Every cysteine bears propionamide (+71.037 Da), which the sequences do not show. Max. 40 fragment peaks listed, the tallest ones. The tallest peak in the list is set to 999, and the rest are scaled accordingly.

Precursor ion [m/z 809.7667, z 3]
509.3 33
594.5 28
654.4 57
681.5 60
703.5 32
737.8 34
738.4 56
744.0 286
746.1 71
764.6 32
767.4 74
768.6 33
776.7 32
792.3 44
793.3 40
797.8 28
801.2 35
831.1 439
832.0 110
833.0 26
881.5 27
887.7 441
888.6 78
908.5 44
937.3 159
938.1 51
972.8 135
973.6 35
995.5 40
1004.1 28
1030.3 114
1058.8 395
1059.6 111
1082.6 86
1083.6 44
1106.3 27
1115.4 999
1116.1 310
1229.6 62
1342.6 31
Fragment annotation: 509.3 y9++ | 831.1 y16++ | 887.7 y17++ +I | 937.3 y18++ +V | 972.8 y19++ +A | 1030.3 y20++ +D | 1058.8 y21++ +G | 1115.4 y22++ +L | 744.0 y22+++ | 654.4 b7 | 767.4 b8 +I | 768.6 b8 isotope
Shortlist:
1. VVLGDAVIGLESSGLHSN[Deamidated]GFSLVR, favoured, 80%

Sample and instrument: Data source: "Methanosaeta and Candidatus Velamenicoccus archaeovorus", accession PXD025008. The protease here was trypsin. Instrument: LTQ Orbitrap Velos, CID. The fragment scans are low resolution (about ±0.5 m/z).